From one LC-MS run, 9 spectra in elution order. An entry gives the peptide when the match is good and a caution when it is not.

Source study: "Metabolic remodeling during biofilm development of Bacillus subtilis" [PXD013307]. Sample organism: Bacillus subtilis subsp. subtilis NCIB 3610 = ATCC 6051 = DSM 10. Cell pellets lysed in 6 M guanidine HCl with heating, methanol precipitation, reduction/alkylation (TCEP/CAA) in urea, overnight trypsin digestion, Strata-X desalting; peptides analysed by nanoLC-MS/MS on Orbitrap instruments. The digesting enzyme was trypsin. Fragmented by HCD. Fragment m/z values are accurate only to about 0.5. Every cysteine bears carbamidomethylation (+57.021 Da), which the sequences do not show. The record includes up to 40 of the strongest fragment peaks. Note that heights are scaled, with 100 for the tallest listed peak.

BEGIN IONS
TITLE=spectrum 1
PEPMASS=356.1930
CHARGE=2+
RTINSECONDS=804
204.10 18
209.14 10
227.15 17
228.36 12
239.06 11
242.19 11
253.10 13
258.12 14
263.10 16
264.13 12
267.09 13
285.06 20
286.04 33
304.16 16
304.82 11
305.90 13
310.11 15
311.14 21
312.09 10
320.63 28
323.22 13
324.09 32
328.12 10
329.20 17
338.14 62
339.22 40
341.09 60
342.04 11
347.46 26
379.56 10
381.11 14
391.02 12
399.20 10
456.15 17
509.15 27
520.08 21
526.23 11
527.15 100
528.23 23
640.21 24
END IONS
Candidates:
  ALADHGK | 90%
Peak labels:
ion	m/z
y2 +GK	204.10
y3 +H	341.09
y4 +D	456.15
y5 +A	527.15
y6 +L	640.21
y6 2+	320.63
y3-NH3	324.09
y5-H2O	509.15
y5 isotope	528.23

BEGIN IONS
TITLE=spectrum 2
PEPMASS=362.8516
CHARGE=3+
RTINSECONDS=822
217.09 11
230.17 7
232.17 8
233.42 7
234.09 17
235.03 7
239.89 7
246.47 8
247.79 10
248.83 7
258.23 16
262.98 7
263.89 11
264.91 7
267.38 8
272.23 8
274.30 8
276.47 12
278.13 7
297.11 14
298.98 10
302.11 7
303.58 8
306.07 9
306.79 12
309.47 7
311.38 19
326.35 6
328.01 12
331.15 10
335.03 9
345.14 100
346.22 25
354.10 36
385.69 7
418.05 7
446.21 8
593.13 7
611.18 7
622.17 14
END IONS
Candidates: none found

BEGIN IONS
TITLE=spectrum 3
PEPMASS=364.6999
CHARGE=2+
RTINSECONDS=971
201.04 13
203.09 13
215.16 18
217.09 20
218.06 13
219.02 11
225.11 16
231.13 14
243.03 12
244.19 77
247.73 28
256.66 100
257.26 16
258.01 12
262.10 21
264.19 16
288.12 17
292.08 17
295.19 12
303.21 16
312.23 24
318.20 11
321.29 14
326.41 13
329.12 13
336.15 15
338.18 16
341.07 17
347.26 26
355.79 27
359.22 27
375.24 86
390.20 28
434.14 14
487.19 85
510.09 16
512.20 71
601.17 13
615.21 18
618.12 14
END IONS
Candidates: unknown

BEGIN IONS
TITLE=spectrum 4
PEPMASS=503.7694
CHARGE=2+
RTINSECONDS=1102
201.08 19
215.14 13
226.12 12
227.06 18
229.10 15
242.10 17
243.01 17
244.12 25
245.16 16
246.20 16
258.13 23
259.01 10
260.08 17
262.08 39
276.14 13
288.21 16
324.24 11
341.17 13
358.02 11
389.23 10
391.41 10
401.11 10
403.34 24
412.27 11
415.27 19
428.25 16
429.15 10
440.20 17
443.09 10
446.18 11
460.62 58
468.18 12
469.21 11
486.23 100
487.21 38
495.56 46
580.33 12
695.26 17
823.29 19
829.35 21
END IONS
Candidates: no reliable match

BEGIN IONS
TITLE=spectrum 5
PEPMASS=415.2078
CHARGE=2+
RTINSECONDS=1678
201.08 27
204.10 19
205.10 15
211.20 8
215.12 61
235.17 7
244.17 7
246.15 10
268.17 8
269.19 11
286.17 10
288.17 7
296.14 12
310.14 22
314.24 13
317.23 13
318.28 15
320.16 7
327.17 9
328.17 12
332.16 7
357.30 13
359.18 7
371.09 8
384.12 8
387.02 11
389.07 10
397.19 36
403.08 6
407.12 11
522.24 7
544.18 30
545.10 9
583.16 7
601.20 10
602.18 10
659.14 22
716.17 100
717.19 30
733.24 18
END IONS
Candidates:
  IGDFSYK | 90%
Peak labels:
ion	m/z
y2 +YK	310.14
y3 +S	397.19
y4 +F	544.18
y5 +D	659.14
y6 +G	716.17
b3 +IGD	286.17
b3-H2O	268.17
y4 isotope	545.10
y6 isotope	717.19

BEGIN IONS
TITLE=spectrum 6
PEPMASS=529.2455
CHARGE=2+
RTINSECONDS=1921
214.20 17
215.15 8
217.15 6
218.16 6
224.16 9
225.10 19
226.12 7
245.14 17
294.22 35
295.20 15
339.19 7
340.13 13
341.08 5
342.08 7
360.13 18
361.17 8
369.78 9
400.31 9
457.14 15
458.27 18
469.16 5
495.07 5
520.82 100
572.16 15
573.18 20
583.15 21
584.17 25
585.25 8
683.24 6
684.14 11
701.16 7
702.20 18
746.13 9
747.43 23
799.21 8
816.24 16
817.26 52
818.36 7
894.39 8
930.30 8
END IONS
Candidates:
  QLDEDYFK | 98%
Peak labels:
ion	m/z
y2 +FK	294.22
y3 +Y	457.14
y4 +D	572.16
y5 +E	701.16
y6 +D	816.24
y5-H2O	683.24
y5-NH3	684.14
y5-H2O 2+	342.08
y6-NH3	799.21
b2-H2O	224.16
b2-NH3	225.10
b3-H2O	339.19
b3-NH3	340.13
b4-NH3	469.16
b5-H2O	583.15
b5-NH3	584.17
b6-H2O	746.13
b7-NH3	894.39
a2	214.20
a5	573.18
b5-NH3 isotope	585.25

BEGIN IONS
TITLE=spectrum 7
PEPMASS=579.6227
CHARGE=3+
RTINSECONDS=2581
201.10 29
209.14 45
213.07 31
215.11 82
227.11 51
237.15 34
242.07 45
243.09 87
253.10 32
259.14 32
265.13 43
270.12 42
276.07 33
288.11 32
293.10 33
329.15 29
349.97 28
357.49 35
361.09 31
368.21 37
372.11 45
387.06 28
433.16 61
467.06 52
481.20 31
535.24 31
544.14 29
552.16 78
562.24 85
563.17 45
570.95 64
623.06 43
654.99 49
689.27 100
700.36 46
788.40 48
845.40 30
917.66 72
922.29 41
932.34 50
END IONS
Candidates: not identified

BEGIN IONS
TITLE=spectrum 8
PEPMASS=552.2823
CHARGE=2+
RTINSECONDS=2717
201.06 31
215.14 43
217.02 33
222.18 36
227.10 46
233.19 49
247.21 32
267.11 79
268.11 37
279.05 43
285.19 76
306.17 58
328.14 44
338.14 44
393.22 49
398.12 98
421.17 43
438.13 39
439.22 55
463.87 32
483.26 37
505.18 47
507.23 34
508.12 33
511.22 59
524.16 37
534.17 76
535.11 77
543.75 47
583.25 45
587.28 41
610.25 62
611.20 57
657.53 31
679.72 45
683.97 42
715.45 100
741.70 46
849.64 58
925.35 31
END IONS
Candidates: not identified

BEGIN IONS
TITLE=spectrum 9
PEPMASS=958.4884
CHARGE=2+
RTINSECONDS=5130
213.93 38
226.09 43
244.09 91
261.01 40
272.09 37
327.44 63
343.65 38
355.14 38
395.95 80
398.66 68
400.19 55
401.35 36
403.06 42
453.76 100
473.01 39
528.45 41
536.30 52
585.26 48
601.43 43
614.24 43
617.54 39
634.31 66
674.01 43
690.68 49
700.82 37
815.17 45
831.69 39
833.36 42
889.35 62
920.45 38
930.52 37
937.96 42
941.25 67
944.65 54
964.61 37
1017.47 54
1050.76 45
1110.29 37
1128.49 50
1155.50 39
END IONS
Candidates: unidentified